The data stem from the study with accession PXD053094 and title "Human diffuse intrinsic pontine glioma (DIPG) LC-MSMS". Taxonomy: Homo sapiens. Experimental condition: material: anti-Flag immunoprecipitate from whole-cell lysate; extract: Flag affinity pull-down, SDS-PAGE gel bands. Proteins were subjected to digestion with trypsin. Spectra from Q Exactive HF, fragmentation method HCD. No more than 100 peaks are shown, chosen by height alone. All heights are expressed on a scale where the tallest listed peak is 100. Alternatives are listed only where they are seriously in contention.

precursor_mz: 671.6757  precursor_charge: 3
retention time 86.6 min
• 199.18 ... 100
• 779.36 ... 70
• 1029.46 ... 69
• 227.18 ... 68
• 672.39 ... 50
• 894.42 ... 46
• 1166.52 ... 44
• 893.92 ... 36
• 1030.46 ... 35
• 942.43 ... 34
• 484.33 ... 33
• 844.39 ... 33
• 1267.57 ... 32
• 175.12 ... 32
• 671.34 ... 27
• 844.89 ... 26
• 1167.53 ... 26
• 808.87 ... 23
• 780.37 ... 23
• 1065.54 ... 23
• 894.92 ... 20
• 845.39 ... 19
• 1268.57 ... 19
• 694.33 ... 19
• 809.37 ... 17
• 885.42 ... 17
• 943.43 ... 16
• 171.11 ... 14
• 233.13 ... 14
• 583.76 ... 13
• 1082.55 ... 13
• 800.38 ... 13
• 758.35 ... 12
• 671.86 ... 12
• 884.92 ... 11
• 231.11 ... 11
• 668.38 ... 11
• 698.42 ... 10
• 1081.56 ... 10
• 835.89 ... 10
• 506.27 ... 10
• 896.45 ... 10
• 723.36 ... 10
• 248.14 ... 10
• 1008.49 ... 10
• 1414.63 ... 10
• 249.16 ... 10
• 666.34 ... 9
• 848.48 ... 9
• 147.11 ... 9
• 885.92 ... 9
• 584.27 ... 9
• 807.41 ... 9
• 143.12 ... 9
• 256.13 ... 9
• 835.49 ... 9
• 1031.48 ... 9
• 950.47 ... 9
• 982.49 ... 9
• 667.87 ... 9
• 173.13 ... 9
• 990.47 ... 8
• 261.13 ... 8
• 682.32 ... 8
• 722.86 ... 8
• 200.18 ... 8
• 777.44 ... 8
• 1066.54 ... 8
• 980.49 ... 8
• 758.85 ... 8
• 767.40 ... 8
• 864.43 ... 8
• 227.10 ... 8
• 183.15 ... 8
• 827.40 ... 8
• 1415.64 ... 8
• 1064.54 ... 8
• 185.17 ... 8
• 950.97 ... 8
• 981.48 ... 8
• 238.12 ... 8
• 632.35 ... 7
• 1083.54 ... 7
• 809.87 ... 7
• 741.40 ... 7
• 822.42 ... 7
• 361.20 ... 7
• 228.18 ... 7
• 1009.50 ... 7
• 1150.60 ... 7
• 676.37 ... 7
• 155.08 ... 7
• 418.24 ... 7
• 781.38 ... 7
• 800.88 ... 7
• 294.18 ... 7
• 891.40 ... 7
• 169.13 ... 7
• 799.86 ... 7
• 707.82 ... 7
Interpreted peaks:
mz,ion
175.12,y1+
361.20,y2+
682.32,y4+
779.36,y5+
942.43,y6+
1029.46,y7+
1166.52,y8+
583.76,y8++
1267.57,y9+
1414.63,y10+
707.82,y10++
758.35,y11++
808.87,y12++
844.39,y13++
893.92,y14++
950.47,y15++
227.18,b2+
799.86,y12-H2O++
884.92,y14-H2O++
885.42,y14-NH3++
199.18,a2+
143.12,int VA-CO
171.11,int VA
200.18,a2+ isotope
228.18,b2+ isotope
584.27,y8++ isotope
758.85,y11++ isotope
780.37,y5+ isotope
781.38,y5+ 2nd isotope
809.37,y12++ isotope
809.87,y12++ 2nd isotope
844.89,y13++ isotope
845.39,y13++ 2nd isotope
885.92,y14-NH3++ isotope
894.42,y14++ isotope
894.92,y14++ 2nd isotope
943.43,y6+ isotope
950.97,y15++ isotope
1030.46,y7+ isotope
1167.53,y8+ isotope
1268.57,y9+ isotope
1415.64,y10+ isotope
Candidates:
  LLVATTFTHSYPFC(pam)WR (70%)
Neutral mass: 2012.005 Da